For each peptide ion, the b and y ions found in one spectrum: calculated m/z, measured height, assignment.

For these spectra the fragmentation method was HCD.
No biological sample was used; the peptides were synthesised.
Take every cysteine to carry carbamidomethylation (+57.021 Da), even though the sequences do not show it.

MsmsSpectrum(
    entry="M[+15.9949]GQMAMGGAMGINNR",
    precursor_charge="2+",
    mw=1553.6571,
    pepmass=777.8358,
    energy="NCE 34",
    peak_list=[(175.119, 17, "y1"), (205.064, 4, "b2"), (289.162, 4, "y2"), (333.123, 22, "b3"), (403.205, 16, "y3"), (464.163, 7, "b4"), (516.289, 5, "y4"), (535.200, 5, "b5"), (573.310, 25, "y5"), (704.351, 15, "y6"), (775.388, 11, "y7"), (832.409, 20, "y8"), (889.431, 100, "y9"), (1020.471, 61, "y10"), (1091.508, 49, "y11"), (1222.549, 19, "y12")]
)

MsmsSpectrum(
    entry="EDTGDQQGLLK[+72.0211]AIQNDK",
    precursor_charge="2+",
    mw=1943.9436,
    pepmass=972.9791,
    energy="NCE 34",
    peak_list=[(147.113, 65, "y1"), (245.077, 16, "b2"), (262.140, 28, "y2"), (376.183, 67, "y3"), (504.241, 63, "y4"), (617.325, 89, "y5"), (646.231, 23, "b6"), (688.362, 100, "y6"), (888.479, 40, "y7"), (1001.563, 29, "y8"), (1171.668, 31, "y10")]
)

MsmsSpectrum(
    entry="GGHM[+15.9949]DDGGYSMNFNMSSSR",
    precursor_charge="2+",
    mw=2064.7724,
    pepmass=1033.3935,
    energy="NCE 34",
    peak_list=[(175.119, 35, "y1"), (252.109, 100, "b3"), (262.151, 13, "y2"), (399.145, 11, "b4"), (436.215, 28, "y4"), (681.298, 14, "y6"), (942.410, 11, "y8"), (1160.482, 17, "y10")]
)

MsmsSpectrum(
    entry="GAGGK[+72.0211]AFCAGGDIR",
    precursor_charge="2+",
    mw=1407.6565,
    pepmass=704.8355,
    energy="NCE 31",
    peak_list=[(129.066, 11, "b2"), (175.119, 73, "y1"), (186.087, 14, "b3"), (243.109, 11, "b4"), (288.203, 100, "y2"), (331.169, 8, "b7^2"), (443.225, 23, "b5"), (460.251, 7, "y4"), (514.262, 17, "b6"), (517.273, 41, "y5"), (588.310, 38, "y6"), (612.296, 5, "y11^2"), (661.330, 8, "b7"), (676.325, 3, "y13^2"), (748.341, 1, "y7"), (821.361, 2, "b8"), (892.398, 7, "b9"), (949.420, 7, "b10"), (1006.441, 5, "b11"), (1223.584, 10, "y11"), (1280.605, 1, "y12"), (1351.642, 2, "y13")]
)

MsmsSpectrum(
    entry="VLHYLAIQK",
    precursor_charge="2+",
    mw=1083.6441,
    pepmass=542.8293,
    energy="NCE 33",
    peak_list=[(147.113, 56, "y1"), (213.160, 7, "b2"), (275.171, 21, "y2"), (350.219, 49, "b3"), (368.224, 32, "y6^2"), (388.255, 11, "y3"), (436.753, 100, "y7^2"), (459.293, 18, "y4"), (493.295, 14, "y8^2"), (513.282, 17, "b4"), (572.377, 29, "y5"), (626.366, 13, "b5"), (697.403, 45, "b6"), (735.440, 63, "y6"), (810.487, 14, "b7"), (872.499, 32, "y7")]
)

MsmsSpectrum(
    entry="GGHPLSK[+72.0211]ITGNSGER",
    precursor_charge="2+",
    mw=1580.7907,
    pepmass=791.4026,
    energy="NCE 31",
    peak_list=[(175.119, 100, "y1"), (252.109, 31, "b3"), (304.162, 1, "y2"), (349.162, 6, "b4"), (361.183, 2, "y3"), (417.209, 3, "y8^2"), (448.215, 1, "y4"), (462.246, 3, "b5"), (549.278, 2, "b6"), (560.783, 1, "y10^2"), (562.258, 1, "y5"), (617.325, 3, "y11^2"), (619.279, 2, "y6"), (665.852, 6, "y12^2"), (720.327, 5, "y7"), (734.381, 3, "y13^2"), (749.394, 8, "b7"), (833.411, 6, "y8"), (862.478, 2, "b8"), (963.526, 1, "b9"), (1020.547, 1, "b10"), (1033.527, 3, "y9"), (1120.559, 10, "y10"), (1233.643, 1, "y11"), (1278.644, 1, "b13"), (1330.696, 19, "y12"), (1407.686, 1, "b14")]
)

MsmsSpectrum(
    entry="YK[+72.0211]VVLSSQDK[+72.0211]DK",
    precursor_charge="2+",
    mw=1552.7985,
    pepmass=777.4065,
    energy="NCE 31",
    peak_list=[(147.113, 30, "y1"), (364.187, 100, "b2"), (396.690, 1, "y6^2"), (462.256, 21, "y3"), (463.255, 73, "b3"), (562.324, 10, "b4"), (577.283, 10, "y4"), (675.408, 1, "b5"), (705.341, 17, "y5"), (792.373, 17, "y6"), (879.405, 46, "y7"), (992.490, 50, "y8"), (1091.558, 65, "y9"), (1092.557, 25, "b9"), (1190.626, 46, "y10")]
)

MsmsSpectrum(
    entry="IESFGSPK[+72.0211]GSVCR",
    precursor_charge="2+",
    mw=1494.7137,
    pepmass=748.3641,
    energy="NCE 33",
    peak_list=[(175.119, 31, "y1"), (243.134, 100, "b2"), (330.166, 43, "b3"), (477.234, 2, "b4"), (510.251, 15, "y9^2"), (534.256, 2, "b5"), (578.271, 14, "y5"), (621.288, 2, "b6"), (918.457, 2, "b8"), (1019.494, 80, "y9")]
)

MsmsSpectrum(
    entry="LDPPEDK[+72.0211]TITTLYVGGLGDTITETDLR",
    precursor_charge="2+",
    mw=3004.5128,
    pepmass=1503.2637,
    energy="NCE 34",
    peak_list=[(175.119, 28, "y1"), (229.118, 7, "b2"), (288.203, 100, "y2"), (403.230, 7, "y3"), (504.278, 13, "y4"), (734.368, 12, "y6"), (867.409, 9, "b7"), (948.500, 55, "y8"), (968.457, 14, "b8"), (1063.527, 16, "y9"), (1081.541, 17, "b9"), (1120.548, 24, "y10"), (1290.654, 13, "y12"), (1347.675, 75, "y13"), (1389.208, 17, "y25^2"), (1446.722, 44, "y26^2"), (1446.743, 44, "y14"), (1609.807, 40, "y15"), (1722.891, 17, "y16"), (1823.938, 10, "y17"), (1924.986, 18, "y18")]
)